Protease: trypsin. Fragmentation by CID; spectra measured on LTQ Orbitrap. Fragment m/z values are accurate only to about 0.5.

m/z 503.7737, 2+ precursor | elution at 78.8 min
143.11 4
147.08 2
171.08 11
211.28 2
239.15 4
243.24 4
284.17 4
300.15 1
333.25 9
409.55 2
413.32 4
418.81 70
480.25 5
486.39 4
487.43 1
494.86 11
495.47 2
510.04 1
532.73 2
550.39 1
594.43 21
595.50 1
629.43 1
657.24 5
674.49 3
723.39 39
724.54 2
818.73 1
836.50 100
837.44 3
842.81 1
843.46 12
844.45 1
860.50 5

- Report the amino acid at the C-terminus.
  K, that is, lysine.

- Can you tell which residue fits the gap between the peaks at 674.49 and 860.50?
  The distance between the peaks is 186.01, which fits the residue mass of tryptophan (W), 186.08.

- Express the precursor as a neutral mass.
  First m/z − 1.00728, then × 2: 1005.533 Da.

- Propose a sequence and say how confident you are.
  1. GILENFWK: high, 99%

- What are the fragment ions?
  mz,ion
143.11,a2
171.08,b2
284.17,b3
333.25,y2
413.32,b4
418.81,y6++
480.25,y3
494.86,precursor-H2O++
594.43,y4
595.50,y4 isotope
657.24,b6-NH3
674.49,b6
723.39,y5
724.54,y5 isotope
836.50,y6
837.44,y6 isotope
843.46,b7-NH3
844.45,b7-NH3 isotope
860.50,b7